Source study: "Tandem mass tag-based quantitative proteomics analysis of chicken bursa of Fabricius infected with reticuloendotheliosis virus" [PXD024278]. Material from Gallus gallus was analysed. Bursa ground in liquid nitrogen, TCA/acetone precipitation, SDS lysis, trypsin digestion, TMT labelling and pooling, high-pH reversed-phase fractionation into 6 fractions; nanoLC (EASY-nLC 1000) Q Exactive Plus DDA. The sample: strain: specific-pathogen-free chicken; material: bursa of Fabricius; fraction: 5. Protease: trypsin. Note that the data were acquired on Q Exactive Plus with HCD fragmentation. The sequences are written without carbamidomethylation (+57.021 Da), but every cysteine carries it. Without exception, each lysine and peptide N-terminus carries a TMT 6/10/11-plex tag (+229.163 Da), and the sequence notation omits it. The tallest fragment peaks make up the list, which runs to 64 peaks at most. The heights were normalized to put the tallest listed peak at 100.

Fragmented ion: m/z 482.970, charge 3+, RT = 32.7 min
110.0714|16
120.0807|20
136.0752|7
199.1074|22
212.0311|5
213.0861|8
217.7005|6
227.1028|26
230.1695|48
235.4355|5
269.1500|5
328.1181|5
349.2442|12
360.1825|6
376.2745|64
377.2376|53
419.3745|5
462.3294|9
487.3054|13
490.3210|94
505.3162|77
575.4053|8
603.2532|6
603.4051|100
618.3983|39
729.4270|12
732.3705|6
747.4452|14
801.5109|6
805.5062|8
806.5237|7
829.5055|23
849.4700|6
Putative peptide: FLLPELEK
Match probability: 80%
Could also be: FLIPEIEK (prob. 20%)
Measured neutral mass: 1445.888 Da
Labelled peaks for the first candidate: 120.0807 imm(F); 199.1074 PE-CO internal; 227.1028 PE internal; 230.1695 intact tag; 349.2442 a1; 376.2745 y1; 377.2376 b1; 462.3294 a2; 487.3054 y2-H2O; 490.3210 b2; 505.3162 y2; 575.4053 a3; 603.4051 b3; 618.3983 y3; 729.4270 y4-H2O; 747.4452 y4; 829.5055 b5